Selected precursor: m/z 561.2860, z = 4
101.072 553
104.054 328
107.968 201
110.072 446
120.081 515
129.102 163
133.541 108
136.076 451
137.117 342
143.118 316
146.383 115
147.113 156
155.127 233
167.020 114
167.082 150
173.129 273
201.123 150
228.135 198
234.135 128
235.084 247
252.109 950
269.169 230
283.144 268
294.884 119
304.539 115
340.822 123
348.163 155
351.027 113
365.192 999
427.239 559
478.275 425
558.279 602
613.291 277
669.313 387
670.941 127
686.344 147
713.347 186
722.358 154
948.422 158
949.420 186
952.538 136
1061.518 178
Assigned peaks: 155.127 [y1 +K[Label:13C(6)15N(2)]], 269.169 [y2 +N], 427.239 [y4 +GT], 558.279 [y5 +M], 686.344 [y6 +Q], 252.109 [b2 +NH], 365.192 [b3 +I], 478.275 [b4 +L], 722.358 [b13^2+], 137.117 [y1-H2O], 669.313 [y6-NH3], 235.084 [b2-NH3], 348.163 [b3-NH3], 613.291 [b11-H2O^2+], 713.347 [b13-H2O^2+], 173.129 [internal IS-CO], 201.123 [internal IS], 101.072 [Imm-Q], 104.054 [Imm-M], 110.072 [Imm-H]
Possible sequences:
1. NHILPPMDHSTISLQMGTNK[Label:13C(6)15N(2)] (0.90)
Error: +1.0 ppm
Matched intensity: 65%
Cleavages seen: 9 of 19
Organism: Homo sapiens
Measured neutral mass: 2241.115 Da

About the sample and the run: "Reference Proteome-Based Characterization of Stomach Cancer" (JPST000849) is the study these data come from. The origin of the sample is Homo sapiens. The sample: strain: SNU-1; material: cells; health: stomach cancer; fraction: fraction 7. Peptides were produced with trypsin as the protease. Fragment spectra were generated by HCD and measured on Q Exactive.